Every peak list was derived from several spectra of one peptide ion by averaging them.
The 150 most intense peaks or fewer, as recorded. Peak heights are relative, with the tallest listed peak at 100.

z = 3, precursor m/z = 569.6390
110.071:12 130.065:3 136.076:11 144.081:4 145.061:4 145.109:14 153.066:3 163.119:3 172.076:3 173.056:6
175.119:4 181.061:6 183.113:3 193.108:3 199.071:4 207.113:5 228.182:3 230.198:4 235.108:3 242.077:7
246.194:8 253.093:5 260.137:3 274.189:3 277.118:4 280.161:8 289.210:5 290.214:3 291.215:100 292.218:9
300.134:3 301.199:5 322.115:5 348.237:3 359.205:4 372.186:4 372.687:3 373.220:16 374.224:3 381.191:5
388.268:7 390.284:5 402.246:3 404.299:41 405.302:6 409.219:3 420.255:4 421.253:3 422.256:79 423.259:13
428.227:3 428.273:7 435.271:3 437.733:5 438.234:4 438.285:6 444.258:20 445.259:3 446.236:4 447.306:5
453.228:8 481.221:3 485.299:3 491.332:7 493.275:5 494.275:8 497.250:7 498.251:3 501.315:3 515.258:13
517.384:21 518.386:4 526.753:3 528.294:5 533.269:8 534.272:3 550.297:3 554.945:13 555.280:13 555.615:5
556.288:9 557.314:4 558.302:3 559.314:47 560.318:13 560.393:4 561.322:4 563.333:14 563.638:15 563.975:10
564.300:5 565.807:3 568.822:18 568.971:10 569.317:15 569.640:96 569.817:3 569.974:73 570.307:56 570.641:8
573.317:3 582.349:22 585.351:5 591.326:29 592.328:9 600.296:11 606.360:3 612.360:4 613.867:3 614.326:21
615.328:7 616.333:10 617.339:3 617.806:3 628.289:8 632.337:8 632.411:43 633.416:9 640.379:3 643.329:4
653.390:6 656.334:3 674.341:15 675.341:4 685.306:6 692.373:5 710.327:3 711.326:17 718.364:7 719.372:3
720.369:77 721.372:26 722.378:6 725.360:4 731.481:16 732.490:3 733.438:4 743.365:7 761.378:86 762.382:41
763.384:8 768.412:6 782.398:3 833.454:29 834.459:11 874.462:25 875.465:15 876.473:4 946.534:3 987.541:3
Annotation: y1 +K[iTRAQ4plex] at 291.22; y2 +M at 422.26; y3 +H at 559.31; y3 2+ at 280.16; y4 +D at 674.34; y5 +S at 761.38; y5 2+ at 381.19; y6 +L at 874.46; y6 2+ at 437.73; y7 +L at 987.54; y7 2+ at 494.28; y11 2+ at 725.36; b2 +[iTRAQ4plex]-ID at 373.22; b3 +A at 444.26; b4 +F at 591.33; b5 +E at 720.37; b6 +L at 833.45; b7 +L at 946.53; b10 2+ +SDH at 643.33; y1-NH3 at 274.19; y4-H2O at 656.33; y5-H2O at 743.37; y5-H2O 2+ at 372.19; b4-H2O at 573.32; a1 at 230.20; a4 at 563.33; a5 at 692.37; parent-H2O 3+ at 563.64; parent 3+ at 569.64; DH internal at 253.09; FE internal at 277.12; immonium H at 110.07; tag ion at 145.11; y1 13C at 292.22; y5-H2O 2+ 13C at 372.69; b2 13C at 374.22; y2 13C at 423.26; y6 2+ 13C at 438.23; b3 13C at 445.26; y3 13C at 560.32; y3 13C2 at 561.32; parent-H2O 3+ 13C at 563.98; parent-H2O 3+ 13C2 at 564.30; parent 3+ 13C at 569.97; parent 3+ 13C2 at 570.31; parent 3+ 13C3 at 570.64; b4 13C at 592.33; y4 13C at 675.34; b5 13C at 721.37; b5 13C2 at 722.38; y5 13C at 762.38; y5 13C2 at 763.38; b6 13C at 834.46; y6 13C at 875.47; y6 13C2 at 876.47
Possible sequences:
#1 [iTRAQ4plex]-IDAFELLSDHMK[iTRAQ4plex] [99%]
Monoisotopic mass: 1705.8953 Da
Intensity explained: 62%
Stretches of unproven order: none

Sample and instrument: The sample derives from Plasmodium falciparum. Fragmentation used: HCD.